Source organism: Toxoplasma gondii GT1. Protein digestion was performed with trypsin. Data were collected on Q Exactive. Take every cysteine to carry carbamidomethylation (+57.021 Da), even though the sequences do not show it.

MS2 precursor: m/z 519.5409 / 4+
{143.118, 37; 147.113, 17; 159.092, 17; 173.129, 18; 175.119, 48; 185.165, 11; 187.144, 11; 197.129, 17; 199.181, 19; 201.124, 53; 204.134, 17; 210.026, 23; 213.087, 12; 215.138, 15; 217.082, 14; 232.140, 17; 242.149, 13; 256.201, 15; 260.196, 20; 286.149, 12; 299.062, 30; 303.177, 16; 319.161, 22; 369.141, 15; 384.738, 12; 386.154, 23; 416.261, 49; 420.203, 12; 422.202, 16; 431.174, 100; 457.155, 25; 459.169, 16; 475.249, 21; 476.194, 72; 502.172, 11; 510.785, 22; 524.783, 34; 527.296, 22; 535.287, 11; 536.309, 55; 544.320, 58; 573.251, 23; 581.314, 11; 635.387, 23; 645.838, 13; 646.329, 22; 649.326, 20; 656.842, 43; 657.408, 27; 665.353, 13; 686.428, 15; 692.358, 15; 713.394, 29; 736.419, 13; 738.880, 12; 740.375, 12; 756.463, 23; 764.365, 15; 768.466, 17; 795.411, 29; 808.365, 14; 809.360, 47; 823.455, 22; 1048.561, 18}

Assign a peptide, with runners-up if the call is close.
AKDALQHNAVIEQLQLQR - very high, 99%

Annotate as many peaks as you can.
544.320 is y4; 416.261 is y3; 175.119 is y1; 524.783 is b10(2+); 657.408 is y5; 527.296 is y4-17; 475.249 is b9(2+); 1048.561 is b10; 303.177 is y2; 645.838 is b12(2+); 286.149 is y2-17; 581.314 is b11(2+)

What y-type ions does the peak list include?
y1, y2, y3, y4 and y5.

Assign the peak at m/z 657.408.
The annotation at m/z 657.408 is y5, which stands for the last 5 residues (LQLQR), charge 1+.